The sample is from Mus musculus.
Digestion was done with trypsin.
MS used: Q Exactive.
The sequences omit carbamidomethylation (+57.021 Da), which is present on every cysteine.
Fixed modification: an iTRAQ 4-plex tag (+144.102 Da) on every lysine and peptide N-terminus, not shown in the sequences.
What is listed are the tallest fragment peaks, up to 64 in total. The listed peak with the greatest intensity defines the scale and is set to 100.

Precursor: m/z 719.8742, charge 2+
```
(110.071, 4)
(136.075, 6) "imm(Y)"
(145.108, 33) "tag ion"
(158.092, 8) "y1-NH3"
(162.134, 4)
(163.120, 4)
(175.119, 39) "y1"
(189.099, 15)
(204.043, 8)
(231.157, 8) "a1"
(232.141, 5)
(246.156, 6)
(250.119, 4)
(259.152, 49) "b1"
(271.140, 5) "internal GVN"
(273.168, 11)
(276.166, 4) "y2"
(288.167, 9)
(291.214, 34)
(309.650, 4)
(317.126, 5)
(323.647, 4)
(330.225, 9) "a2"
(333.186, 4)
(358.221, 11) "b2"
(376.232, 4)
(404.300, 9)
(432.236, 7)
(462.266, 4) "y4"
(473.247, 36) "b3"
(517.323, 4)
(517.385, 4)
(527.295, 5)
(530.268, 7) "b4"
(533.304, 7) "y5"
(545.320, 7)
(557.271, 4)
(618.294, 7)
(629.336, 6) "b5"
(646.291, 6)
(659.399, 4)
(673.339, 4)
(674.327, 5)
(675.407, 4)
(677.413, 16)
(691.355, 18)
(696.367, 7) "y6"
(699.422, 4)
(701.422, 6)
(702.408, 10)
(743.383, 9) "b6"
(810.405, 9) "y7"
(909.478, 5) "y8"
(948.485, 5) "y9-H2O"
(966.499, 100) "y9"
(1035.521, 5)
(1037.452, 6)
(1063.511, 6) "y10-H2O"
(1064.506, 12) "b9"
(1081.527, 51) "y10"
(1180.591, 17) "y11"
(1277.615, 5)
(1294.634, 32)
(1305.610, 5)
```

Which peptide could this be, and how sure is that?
{"NVN[+0.9840]GVNYASVTR": "99%"}

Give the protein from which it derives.
Cathepsin Z (Ctsz, Q9WUU7), residues 72 to 83.

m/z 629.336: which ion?
Peak m/z 629.336 -> b5: the first 5 residues (NVNGV), charge 1+.